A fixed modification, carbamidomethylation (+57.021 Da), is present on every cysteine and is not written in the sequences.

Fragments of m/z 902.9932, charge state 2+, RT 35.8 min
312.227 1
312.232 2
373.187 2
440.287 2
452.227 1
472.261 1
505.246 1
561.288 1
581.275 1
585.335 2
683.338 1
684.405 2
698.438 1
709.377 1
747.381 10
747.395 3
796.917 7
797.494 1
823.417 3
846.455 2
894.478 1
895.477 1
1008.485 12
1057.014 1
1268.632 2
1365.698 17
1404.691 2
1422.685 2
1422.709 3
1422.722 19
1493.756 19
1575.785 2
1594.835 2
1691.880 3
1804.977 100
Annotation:
* 312.227 = b3
* 373.187 = AGPF internal
* 440.287 = b5
* 452.227 = y3
* 561.288 = y9^2+
* 581.275 = y4
* 683.338 = y11^2+
* 684.405 = b7
* 747.381 = y13^2+
* 796.917 = y14^2+
* 797.494 = b8
* 823.417 = y6
* 846.455 = y15^2+
* 894.478 = parent-NH3^2+
* 1008.485 = y8
* 1268.632 = y10
* 1365.698 = y11
* 1404.691 = y12-H2O
* 1422.709 = y12
* 1493.756 = y13
* 1575.785 = y14-NH3
* 1691.880 = y15
* 1804.977 = parent
Leading candidate: IVVAGPFIGQNKENYR
ID confidence: very strong
Modifications: none; Mass error: +4.8 ppm; Matched intensity: 84%; Backbone bonds with an ion: 11 of 15; Source protein: YCII-related domain-containing protein (D1632_03840, A0A3M7LGI5); Organism: Chryseobacterium nematophagum; Measured neutral mass: 1803.972 Da; Order not fixed by the main ion series: G9-Q10, N11-K12, N14-R16

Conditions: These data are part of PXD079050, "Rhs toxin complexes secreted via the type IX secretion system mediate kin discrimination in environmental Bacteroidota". The origin of the sample is Chryseobacterium nematophagum. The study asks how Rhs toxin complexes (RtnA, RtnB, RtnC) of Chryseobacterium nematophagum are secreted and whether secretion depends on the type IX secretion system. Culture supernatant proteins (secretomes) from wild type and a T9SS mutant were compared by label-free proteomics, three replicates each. Conditions of this sample: material: culture supernatant (secreted proteins); time: overnight culture; extract: TCA precipitation. Proteins were cut into peptides with trypsin. MS instrument: timsTOF HT.